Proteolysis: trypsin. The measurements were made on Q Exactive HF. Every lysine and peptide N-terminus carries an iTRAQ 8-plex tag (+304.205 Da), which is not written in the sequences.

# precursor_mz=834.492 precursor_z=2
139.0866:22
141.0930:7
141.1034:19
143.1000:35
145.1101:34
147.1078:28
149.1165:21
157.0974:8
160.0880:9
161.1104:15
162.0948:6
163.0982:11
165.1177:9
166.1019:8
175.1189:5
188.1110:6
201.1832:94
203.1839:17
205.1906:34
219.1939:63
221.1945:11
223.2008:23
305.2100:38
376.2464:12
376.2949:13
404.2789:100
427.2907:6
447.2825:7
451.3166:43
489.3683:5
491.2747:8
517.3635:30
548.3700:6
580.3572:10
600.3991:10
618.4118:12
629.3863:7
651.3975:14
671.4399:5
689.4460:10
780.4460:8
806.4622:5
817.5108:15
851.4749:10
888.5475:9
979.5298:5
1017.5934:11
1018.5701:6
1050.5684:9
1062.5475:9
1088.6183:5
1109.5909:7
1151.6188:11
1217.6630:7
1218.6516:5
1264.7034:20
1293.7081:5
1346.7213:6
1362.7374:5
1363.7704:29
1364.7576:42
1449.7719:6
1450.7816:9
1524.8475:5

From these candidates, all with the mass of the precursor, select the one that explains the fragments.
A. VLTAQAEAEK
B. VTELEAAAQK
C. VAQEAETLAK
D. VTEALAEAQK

A - VLTAQAEAEK. b and y ions matched in the spectrum: 18 for A, 5 for B, 4 for C and 5 for D.

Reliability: 0.99
What each peak is: whole tag = 305.21; b1 = 404.28; y1 = 451.32; a2 = 489.37; b2 = 517.36; y2 = 580.36; b3-18 = 600.40; b3 = 618.41; y3 = 651.40; b4-18 = 671.44; b4 = 689.45; y4 = 780.45; b5 = 817.51; y5 = 851.47; b6 = 888.55; y6 = 979.53; b7 = 1017.59; y7 = 1050.57; b8 = 1088.62; y8 = 1151.62; b9 = 1217.66; y9 = 1264.70